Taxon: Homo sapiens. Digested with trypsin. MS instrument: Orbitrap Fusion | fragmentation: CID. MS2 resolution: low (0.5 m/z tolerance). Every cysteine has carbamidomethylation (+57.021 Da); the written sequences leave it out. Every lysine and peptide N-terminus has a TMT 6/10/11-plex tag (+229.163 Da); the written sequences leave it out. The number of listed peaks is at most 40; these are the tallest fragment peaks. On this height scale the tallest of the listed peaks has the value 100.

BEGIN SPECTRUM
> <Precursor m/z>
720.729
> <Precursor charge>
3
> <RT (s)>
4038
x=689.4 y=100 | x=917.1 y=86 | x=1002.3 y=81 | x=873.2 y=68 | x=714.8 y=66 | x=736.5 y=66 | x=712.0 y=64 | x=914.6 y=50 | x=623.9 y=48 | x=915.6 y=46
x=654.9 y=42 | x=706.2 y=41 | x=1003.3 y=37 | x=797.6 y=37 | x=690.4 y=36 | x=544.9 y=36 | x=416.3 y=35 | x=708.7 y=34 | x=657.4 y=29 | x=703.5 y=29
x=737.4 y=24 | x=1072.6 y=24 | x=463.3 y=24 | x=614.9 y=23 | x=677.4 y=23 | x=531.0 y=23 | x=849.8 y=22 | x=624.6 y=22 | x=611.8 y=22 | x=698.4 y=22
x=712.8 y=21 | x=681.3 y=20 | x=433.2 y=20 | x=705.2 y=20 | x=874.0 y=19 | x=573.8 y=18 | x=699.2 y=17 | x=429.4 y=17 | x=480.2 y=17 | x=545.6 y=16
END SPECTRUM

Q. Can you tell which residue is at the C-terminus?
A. It is lysine (K).

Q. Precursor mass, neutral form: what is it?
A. The neutral mass is 2159.165 Da, from (m/z − 1.00728) × 3.

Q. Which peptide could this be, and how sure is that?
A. ADGKEEGTPQPESK 99%

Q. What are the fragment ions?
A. 416.3: b2 | 463.3: y2 | 544.9: b6++ | 573.8: b7++ | 614.9: b8-H2O++ or y13-H2O+++ | 623.9: b8++ | 689.4: y4 | 690.4: y4 isotope | 714.8: p-H2O+++ | 736.5: b10++ | 849.8: b12++ | 873.2: y12++ | 914.6: y6 | 1072.6: y8